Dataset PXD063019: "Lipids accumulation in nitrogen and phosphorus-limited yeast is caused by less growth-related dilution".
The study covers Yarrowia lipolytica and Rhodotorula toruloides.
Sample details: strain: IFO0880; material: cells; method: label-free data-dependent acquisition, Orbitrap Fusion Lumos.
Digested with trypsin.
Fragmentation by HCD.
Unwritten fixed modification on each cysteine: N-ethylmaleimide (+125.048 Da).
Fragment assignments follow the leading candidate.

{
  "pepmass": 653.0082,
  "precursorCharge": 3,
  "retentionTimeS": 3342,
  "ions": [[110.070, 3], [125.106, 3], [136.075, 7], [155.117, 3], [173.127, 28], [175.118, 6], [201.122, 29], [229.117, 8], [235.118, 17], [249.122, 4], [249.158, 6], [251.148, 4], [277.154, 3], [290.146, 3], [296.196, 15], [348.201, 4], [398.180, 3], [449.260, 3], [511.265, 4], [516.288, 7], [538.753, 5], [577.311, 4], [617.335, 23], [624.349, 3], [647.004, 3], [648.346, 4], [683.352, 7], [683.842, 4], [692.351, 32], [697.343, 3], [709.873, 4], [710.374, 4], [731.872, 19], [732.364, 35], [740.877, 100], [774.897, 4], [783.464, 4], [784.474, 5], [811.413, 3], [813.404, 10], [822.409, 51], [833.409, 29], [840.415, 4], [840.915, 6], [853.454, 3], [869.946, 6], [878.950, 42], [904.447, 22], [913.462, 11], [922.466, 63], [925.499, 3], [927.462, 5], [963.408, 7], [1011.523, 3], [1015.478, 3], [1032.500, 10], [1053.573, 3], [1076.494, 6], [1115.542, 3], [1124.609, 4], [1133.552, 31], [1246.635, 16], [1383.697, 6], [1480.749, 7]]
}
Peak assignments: [(175.118, "y1"), (516.288, "y4"), (617.335, "y5"), (732.364, "y6"), (833.409, "y7"), (904.447, "y8"), (1032.500, "y9"), (1133.552, "y10"), (1246.635, "y11"), (1383.697, "y12"), (692.351, "y12^2"), (1480.749, "y13"), (740.877, "y13^2"), (822.409, "y14^2"), (878.950, "y15^2"), (922.466, "y16^2"), (201.122, "b2"), (1053.573, "b9"), (1124.609, "b10"), (1015.478, "y9-17"), (1115.542, "y10-18"), (683.352, "y12-18^2"), (683.842, "y12-17^2"), (731.872, "y13-18^2"), (813.404, "y14-18^2"), (869.946, "y15-18^2"), (913.462, "y16-18^2"), (296.196, "b3-18"), (173.127, "a2"), (647.004, "prec-18^3"), (235.118, "internal PH"), (249.158, "internal IY-28"), (251.148, "internal HL"), (277.154, "internal IY"), (348.201, "internal PHL"), (398.180, "internal YPH"), (511.265, "internal IYPH"), (577.311, "internal PHLTQ"), (648.346, "internal PHLTQA"), (110.070, "imm(H)"), (136.075, "imm(Y)")]
Best hit: LSIYPHLTQATDTNNIR
ID confidence: 0.99
Chemical formula: C85H137N25O28; Precursor error: -1.9 ppm; Matched intensity: 88%; Residues the ladder does not order: N14-I16